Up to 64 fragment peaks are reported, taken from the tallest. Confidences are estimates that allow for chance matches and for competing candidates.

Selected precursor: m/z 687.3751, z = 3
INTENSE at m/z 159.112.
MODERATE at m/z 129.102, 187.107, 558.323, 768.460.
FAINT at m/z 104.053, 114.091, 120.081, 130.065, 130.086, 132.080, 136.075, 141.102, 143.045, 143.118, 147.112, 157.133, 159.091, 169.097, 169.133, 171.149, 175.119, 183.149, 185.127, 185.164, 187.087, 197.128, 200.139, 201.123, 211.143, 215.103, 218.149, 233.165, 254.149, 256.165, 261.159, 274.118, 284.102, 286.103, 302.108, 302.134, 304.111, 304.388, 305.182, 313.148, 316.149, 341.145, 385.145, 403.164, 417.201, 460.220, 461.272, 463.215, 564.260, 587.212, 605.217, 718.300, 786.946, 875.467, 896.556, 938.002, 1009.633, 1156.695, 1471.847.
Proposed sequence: SVDWTSDIFIKPLPGVSAK (prob. 0.99)
Mods: none; Chemical formula: C96H150N22O28; Calculated mass: 2059.0990 Da; Cleavages seen: 13 of 18; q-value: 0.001
Ions assigned: {"imm. F": 120.081, "y1-H2O": 129.102, "y1-NH3": 130.086, "y1": 147.112, "imm. W": 159.091, "a2": 159.112, "b2-H2O": 169.097, "int PL-CO": 183.149, "b2": 187.107, "y2-H2O": 200.139, "y2-NH3": 201.123, "int PL": 211.143, "int VD": 215.103, "y2": 218.149, "int IF-CO": 233.165, "int PGV": 254.149, "int IF": 261.159, "int TSD-H2O": 286.103, "b3": 302.134, "int TSD": 304.111, "y3": 305.182, "int SDI": 316.149, "y5": 461.272, "int SDIF": 463.215, "y6": 558.323, "y8": 768.460, "y15²⁺": 786.946, "y9": 896.556, "y10": 1009.633, "y11": 1156.695, "y14": 1471.847}

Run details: In terms of species, the sample is from Prorocentrum donghaiense. Sample details: material: cells (field phytoplankton); setting: coastal sea, dinoflagellate bloom area; extract: tryptic peptides, high-pH reversed-phase fraction. The digest was prepared with trypsin. Instrument: Q Exactive HF, HCD.